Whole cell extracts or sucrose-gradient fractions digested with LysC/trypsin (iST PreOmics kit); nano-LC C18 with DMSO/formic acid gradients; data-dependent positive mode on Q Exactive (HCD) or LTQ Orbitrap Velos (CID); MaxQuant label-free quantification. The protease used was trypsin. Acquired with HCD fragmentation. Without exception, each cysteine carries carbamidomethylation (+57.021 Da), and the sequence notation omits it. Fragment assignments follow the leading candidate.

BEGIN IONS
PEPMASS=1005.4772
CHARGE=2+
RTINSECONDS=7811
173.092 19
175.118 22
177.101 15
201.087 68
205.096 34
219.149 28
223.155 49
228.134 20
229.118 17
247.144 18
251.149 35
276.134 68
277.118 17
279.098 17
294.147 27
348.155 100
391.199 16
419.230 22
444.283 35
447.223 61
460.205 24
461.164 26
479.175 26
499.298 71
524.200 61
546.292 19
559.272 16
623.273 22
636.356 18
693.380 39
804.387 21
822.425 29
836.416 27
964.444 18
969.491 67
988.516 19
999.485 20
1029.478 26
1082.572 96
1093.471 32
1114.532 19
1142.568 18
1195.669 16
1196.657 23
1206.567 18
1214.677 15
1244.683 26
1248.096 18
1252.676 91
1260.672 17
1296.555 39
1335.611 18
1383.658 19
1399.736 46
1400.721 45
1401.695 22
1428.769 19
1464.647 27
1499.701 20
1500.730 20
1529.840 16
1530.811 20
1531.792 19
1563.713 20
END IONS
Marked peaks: 294.147 is y2 +M[Oxidation]K; 524.200 is y4 +DD; 623.273 is y5 +V; 964.444 is y8 +NNL; 1093.471 is y9 +E; 1206.567 is y10 +I; 1335.611 is y11 +E; 1464.647 is y12 +E; 1563.713 is y13 +V; 201.087 is b2 +AE; 348.155 is b3 +F; 447.223 is b4 +V; 546.292 is b5 +V; 804.387 is b7 +EE; 277.118 is y2-NH3; 460.205 is y4-CH4SO; 559.272 is y5-CH4SO; 1029.478 is y9-CH4SO; 1142.568 is y10-CH4SO; 173.092 is a2; 419.230 is a4
Top hit: AEFVVEEIENNLVDDM[Oxidation]K - confident, 99%
Modified residues: oxidation on M16; Formula: C86H136N20O33S; Monoisotopic mass: 2008.9299 Da; Precursor error: +4.9 ppm; Explained intensity: 33%; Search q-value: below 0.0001; Taxon: Bdellovibrio bacteriovorus; Neutral mass: 2008.940 Da